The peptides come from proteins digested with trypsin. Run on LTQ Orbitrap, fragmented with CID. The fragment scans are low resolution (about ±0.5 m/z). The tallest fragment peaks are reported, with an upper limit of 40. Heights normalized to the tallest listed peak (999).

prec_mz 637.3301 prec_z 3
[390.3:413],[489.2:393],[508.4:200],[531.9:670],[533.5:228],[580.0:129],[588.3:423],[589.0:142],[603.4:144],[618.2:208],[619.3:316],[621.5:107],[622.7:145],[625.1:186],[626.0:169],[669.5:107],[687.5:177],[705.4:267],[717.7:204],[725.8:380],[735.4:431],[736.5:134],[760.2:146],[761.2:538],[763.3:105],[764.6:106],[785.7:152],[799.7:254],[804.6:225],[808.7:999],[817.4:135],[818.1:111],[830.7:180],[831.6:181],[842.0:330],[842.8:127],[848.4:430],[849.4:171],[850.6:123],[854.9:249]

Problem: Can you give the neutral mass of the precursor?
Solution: 1908.968 Da [(m/z − 1.00728) × 3].

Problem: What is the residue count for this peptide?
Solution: It contains 16 residues.

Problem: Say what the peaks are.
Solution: 390.3 y3 | 489.2 y4 | 618.2 y5 | 705.4 y6 | 531.9 y9++ | 588.3 y10++ | 760.2 y13++ | 808.7 y14++ | 735.4 b6 | 848.4 b7 | 603.4 b10++ | 761.2 b13++ | 804.6 b14++ | 736.5 b6 M+1 | 849.4 b7 M+1

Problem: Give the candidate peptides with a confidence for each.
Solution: MYPELTLPLFSEVSQR (0.99)

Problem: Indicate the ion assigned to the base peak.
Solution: m/z 808.7 is due to y14++, that is, the last 14 residues (PELTLPLFSEVSQR), charge 2+.

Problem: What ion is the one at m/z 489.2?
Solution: At m/z 489.2: y4, corresponding to the last 4 residues (VSQR), charge 1+.

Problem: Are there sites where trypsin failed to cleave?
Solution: Zero.